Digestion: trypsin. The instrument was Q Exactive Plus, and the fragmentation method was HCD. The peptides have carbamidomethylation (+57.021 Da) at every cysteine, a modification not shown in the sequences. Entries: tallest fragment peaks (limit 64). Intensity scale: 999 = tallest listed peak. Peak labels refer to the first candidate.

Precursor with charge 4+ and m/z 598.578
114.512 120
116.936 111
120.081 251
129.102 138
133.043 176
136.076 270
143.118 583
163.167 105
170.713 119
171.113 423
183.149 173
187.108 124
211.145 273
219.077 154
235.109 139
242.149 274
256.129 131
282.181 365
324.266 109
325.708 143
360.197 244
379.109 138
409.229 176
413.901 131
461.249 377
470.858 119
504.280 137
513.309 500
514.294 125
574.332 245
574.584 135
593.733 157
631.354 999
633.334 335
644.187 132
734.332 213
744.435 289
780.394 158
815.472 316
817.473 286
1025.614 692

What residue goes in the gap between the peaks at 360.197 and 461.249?
The peaks are 101.052 apart, matching threonine (T) with residue mass 101.048.

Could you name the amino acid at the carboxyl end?
R (arginine).

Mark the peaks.
360.197: y3 | 461.249: y4 | 574.332: y5 | 631.354: y6 | 744.435: y7 | 815.472: y8 | 1025.614: y10 | 513.309: y10++ | 171.113: b2 | 242.149: b3 | 504.280: b5 | 633.334: b6 | 780.394: b7 | 143.118: a2 | 183.149: int(PL-CO) | 187.108: int(VS) | 211.145: int(PL) | 235.109: int(AY) | 282.181: int(PLA) | 120.081: Imm-F | 136.076: Imm-Y

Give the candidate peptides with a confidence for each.
GIAYVEFVDVSSVPLAIGLTGQR - very high

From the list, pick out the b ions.
b2, b3, b5, b6 and b7.